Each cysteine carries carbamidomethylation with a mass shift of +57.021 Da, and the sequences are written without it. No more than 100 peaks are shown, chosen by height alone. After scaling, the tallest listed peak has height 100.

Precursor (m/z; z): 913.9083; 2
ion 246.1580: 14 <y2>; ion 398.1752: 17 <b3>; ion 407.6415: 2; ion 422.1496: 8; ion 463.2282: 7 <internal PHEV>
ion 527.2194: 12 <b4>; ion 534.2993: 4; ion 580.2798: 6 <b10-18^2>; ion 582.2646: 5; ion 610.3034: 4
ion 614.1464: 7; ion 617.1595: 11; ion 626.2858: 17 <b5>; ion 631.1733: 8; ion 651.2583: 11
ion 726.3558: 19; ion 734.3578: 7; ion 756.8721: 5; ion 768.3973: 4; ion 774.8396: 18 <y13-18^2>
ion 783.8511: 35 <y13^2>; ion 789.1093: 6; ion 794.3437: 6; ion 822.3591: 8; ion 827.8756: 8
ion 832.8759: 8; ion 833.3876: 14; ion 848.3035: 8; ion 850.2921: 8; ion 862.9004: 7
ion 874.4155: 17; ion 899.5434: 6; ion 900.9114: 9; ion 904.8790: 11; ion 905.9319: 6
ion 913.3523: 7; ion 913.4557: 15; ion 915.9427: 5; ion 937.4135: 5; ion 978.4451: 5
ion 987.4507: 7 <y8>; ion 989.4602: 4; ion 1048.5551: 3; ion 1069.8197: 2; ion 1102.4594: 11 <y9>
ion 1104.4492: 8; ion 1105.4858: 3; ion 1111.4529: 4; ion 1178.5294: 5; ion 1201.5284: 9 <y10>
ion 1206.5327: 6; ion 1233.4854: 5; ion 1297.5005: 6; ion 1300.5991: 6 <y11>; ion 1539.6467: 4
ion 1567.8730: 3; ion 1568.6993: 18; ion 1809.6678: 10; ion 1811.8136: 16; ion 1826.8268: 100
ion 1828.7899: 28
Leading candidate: YPHEVVN(deam)HLSCDEAR (0.85)
Modified residues: deamidation on N7 | Chemical formula: C77H115N23O27S | Error: -1.8 ppm | Backbone bonds with an ion: 7 of 14 | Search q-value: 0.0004 | Neutral mass: 1825.802 Da | Residues the ladder does not order: Y1-P2, H8-E13, A14-R15

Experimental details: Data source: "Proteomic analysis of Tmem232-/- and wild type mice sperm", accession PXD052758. The sample originates from Mus musculus. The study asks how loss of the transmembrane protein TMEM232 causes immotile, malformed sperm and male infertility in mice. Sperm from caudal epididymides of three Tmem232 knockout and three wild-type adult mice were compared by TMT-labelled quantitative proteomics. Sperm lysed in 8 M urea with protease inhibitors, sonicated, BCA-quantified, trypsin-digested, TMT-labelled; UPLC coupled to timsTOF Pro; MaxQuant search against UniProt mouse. Sample conditions: material: sperm from caudal epididymis; time: 8 weeks old; multiplexed genotypes: Tmem232 knockout and wild type. Digest: trypsin. The measurements were made on timsTOF Pro. Fragment m/z values are singly charged equivalents where a charge could be assigned, and as recorded otherwise.